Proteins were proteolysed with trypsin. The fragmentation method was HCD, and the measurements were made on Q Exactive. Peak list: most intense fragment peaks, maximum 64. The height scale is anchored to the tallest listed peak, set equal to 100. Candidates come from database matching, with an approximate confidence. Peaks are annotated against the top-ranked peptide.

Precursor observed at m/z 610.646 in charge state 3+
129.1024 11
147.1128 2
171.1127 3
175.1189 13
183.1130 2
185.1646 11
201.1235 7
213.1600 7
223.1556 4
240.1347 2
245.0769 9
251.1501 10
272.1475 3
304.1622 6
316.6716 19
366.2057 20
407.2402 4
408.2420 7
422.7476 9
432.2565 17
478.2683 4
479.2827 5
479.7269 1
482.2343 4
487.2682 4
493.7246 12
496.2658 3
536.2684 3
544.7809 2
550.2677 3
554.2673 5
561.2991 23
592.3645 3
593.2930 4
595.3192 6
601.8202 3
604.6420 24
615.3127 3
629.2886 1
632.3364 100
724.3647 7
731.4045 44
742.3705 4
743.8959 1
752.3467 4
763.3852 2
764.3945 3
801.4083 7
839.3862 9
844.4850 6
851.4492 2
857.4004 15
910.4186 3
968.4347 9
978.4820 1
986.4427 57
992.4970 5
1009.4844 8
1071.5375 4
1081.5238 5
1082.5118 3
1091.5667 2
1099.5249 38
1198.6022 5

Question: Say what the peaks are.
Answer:
| m/z | ion |
|---|---|
| 175.12 | y1 |
| 304.16 | y2 |
| 432.26 | y3 |
| 561.30 | y4 |
| 632.34 | y5 |
| 316.67 | y5++ |
| 731.40 | y6 |
| 366.21 | y6++ |
| 844.49 | y7 |
| 422.75 | y7++ |
| 487.27 | y8++ |
| 544.78 | y9++ |
| 743.90 | y12++ |
| 496.27 | y12+++ |
| 801.41 | y13++ |
| 742.37 | b6 |
| 857.40 | b7 |
| 986.44 | b8 |
| 493.72 | b8++ |
| 1099.52 | b9 |
| 550.27 | b9++ |
| 1198.60 | b10 |
| 272.15 | y4-H2O++ |
| 615.31 | y5-NH3 |
| 478.27 | y8-H2O++ |
| 1071.54 | y9-NH3 |
| 536.27 | y9-NH3++ |
| 482.23 | b4-H2O |
| 595.32 | b5-H2O |
| 724.36 | b6-H2O |
| 839.39 | b7-H2O |
| 968.43 | b8-H2O |
| 1081.52 | b9-H2O |
| 201.12 | a2 |
| 604.64 | prec-H2O+++ |
| 171.11 | int. VA |
| 185.16 | int. LV-CO |
| 213.16 | int. LV |
| 245.08 | int. ED |

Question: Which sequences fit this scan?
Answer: EVDRLEDELVAEKER (99%)